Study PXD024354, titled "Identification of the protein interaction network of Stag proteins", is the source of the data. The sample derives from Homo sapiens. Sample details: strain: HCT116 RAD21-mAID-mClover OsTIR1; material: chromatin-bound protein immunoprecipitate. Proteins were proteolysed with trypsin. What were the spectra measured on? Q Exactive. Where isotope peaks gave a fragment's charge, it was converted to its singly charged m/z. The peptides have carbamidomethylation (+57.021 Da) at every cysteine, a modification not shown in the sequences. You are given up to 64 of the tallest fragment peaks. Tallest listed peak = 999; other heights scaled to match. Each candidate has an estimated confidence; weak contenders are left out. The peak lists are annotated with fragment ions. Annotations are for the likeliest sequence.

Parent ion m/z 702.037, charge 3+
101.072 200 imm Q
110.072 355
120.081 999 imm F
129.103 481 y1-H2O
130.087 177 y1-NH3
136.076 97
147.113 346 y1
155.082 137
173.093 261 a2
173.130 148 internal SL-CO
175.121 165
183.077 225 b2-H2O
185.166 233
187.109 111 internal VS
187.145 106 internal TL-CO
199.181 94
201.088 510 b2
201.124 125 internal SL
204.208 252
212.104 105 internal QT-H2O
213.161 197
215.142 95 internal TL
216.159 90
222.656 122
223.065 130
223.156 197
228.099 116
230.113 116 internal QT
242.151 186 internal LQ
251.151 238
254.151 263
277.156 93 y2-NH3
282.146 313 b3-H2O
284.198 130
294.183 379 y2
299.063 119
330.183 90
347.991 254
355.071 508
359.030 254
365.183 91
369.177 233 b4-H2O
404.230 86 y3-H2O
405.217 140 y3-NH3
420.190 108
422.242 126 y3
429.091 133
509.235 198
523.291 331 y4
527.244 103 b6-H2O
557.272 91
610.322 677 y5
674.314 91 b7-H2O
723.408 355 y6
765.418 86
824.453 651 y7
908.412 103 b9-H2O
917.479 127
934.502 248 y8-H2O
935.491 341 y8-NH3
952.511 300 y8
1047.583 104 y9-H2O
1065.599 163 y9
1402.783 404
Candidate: EAVSSAFFSLLQTLSTQFK [0.99]
Molecular formula: C97H150N22O30 | Theoretical neutral mass: 2103.0888 Da | Explained intensity: 63% | Bond coverage: 10 of 18 | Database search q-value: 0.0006 | From protein: Myb-binding protein 1A (MYBBP1A, Q9BQG0) | Protein positions: 511-529 | Stretches of unproven order: E1-A2, V3-L10